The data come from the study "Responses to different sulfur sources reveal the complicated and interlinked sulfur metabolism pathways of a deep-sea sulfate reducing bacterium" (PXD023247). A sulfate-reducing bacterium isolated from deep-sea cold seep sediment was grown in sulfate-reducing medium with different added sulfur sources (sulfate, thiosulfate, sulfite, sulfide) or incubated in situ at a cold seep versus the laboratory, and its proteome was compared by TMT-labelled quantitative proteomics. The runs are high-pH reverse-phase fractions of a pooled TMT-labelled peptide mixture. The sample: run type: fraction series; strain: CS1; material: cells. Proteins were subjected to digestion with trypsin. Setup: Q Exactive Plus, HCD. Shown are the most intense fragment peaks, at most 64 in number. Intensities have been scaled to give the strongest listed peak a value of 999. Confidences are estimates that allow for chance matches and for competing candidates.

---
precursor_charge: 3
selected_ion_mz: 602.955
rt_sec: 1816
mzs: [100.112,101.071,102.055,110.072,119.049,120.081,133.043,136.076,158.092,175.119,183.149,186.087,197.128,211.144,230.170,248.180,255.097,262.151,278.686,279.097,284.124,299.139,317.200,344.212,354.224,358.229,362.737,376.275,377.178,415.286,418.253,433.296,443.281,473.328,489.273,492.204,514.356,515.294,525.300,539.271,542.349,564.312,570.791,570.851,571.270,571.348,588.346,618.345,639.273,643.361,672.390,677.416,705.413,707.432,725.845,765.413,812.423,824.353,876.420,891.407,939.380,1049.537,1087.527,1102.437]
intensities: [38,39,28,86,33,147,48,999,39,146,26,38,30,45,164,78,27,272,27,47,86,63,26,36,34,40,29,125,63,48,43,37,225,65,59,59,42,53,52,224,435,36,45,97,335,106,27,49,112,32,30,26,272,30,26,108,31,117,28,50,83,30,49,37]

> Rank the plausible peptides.
1. [TMT6plex]-GGVVYYDGQFDDSR - 99%

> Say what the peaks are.
175.12 y1 +R | 262.15 y2 +S | 377.18 y3 +D | 492.20 y4 +D | 639.27 y5 +F | 824.35 y7 +GQ | 939.38 y8 +D | 1102.44 y9 +Y | 344.21 b2 +[TMT6plex]-GG | 443.28 b3 +V | 542.35 b4 +V | 705.41 b5 +Y | 158.09 y1-NH3 | 415.29 a3 | 514.36 a4 | 677.42 a5 | 186.09 int GQ | 279.10 int YD | 101.07 immonium Q | 120.08 immonium F | 136.08 immonium Y | 230.17 whole tag

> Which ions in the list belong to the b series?
b2, b3, b4 and b5.

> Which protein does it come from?
FAD-dependent oxidoreductase (DQK91_16770, A0A6P1ZDK9), residues 154 to 167 (not unique: other genes encoding it, 1).